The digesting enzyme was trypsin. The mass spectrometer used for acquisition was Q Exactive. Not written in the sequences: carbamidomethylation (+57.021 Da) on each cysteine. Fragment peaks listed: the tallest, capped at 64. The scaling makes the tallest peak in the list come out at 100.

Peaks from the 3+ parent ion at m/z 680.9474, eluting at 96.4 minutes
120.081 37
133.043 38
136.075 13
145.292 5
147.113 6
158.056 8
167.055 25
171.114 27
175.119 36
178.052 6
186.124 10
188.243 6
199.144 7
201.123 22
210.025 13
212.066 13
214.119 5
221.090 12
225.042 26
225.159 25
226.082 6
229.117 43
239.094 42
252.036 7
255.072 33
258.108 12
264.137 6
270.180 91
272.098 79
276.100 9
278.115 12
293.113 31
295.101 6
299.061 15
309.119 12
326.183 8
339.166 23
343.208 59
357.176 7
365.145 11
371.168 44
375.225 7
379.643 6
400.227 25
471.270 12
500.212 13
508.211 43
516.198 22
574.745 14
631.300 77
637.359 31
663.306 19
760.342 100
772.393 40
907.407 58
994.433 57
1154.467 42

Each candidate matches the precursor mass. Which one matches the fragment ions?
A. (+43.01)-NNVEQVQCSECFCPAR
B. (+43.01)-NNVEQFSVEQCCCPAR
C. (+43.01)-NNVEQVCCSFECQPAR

Candidate C: (+43.01)-NNVEQVCCSFECQPAR. Matched ions (b and y): 6 for A, 6 for B and 12 for C.

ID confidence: fairly confident, 85%
Peak annotations:
ion	m/z
immonium F	120.08
immonium C(cam)	133.04
b1	158.06
y1	175.12
internal-NV-CO	186.12
internal-VE-CO	201.12
internal-NV	214.12
internal-VE	229.12
b2-NH3	255.07
internal-EQ	258.11
b2	272.10
y3-NH3	326.18
internal-VEQ-H2O	339.17
y3	343.21
internal-VEQ	357.18
b3	371.17
y4	471.27
b4	500.21
y5	631.30
y6	760.34
y7	907.41
y8	994.43
y9	1154.47